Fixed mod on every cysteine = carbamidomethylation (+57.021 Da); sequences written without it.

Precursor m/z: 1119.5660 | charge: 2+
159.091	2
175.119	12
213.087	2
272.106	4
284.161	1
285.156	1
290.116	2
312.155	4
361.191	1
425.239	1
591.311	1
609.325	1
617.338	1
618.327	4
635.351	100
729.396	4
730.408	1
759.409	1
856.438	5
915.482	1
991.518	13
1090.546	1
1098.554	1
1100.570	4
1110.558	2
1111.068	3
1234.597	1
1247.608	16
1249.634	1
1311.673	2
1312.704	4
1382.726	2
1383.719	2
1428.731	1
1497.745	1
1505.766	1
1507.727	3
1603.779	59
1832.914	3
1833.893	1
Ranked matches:
1) GTMVPVRDYLDQLDPSYLR	90%
Elemental formula: C99H156N26O31S
Calculated monoisotopic mass: 2237.1151 Da
Error: +1.1 ppm
Matched intensity: 83%
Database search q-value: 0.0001
Protein match: Methionine--tRNA ligase (metG, Q1D8K2)
Measured neutral mass: 2237.117 Da
Matched peaks:
ion	m/z
y5	635.351
b14	1603.779
b11	1247.608
y8	991.518
y1	175.119
b8	856.438
b3-H2O	272.106
y5-NH3	618.327
precursor-NH3^2+	1111.068
y15-NH3	1832.914
precursor-H2O^2+	1110.558
b3	290.116
int. DP	213.087
y5-H2O	617.338
y12	1497.745

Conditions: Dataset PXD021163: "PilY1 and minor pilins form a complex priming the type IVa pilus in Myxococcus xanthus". The sample was sourced from Myxococcus xanthus DK 1622. Experimental condition: strain: DK1622 derivative. The digest was prepared with trypsin. The instrument used was Q Exactive.